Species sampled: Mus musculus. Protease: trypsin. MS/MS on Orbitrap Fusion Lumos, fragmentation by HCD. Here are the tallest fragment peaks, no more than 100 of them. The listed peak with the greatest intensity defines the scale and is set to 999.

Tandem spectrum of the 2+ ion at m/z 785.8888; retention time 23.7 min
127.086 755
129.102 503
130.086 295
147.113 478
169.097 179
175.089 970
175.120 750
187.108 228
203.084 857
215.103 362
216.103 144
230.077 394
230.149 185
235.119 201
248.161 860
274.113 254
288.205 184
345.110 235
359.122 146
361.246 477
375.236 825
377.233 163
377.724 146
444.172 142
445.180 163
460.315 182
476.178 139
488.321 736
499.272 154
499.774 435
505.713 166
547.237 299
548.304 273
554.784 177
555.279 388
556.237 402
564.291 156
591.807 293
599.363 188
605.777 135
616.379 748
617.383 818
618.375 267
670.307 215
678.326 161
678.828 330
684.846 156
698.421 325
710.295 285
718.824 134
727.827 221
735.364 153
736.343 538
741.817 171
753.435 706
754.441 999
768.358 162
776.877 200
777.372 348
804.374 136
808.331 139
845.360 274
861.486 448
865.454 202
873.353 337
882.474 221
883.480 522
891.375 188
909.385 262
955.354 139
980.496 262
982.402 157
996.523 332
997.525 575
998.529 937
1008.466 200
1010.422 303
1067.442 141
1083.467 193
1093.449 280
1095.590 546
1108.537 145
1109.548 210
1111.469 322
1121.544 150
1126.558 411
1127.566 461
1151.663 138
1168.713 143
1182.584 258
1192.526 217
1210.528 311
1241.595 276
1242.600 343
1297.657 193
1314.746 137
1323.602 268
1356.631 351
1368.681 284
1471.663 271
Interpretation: AMADSPHYHTVLTK (prob. 99%)
PTMs: none; Chemical formula: C69H107N19O21S; Matched intensity: 41%; Bond coverage: 12 of 13; Source protein: Cystathionine beta-synthase (Cbs, Q91WT9); Location: 56-69; Neutral mass: 1569.763 Da
Explained peaks: 129.102 is y1-H2O+ | 130.086 is y1-NH3+ | 147.113 is y1+ | 175.089 is a2+ | 203.084 is b2+ | 230.149 is y2-H2O+ | 248.161 is y2+ | 361.246 is y3+ | 460.315 is y4+ | 476.178 is b5+ | 499.774 is y8++ | 505.713 is b9++ | 547.237 is b10-H2O++ | 548.304 is y9++ | 556.237 is b10++ | 591.807 is y10++ | 605.777 is b11++ | 684.846 is y12++ | 698.421 is y6+ | 710.295 is b7+ | 735.364 is internal PHYHTV | 776.877 is p-H2O++ | 777.372 is p-NH3++ | 845.360 is a8+ | 861.486 is y7+ | 873.353 is b8+ | 998.529 is y8+ | 1010.422 is b9+ | 1083.467 is a10+ | 1093.449 is b10-H2O+ | 1095.590 is y9+ | 1111.469 is b10+ | 1192.526 is b11-H2O+ | 1210.528 is b11+ | 1297.657 is y11+ | 1323.602 is b12+ | 1368.681 is y12+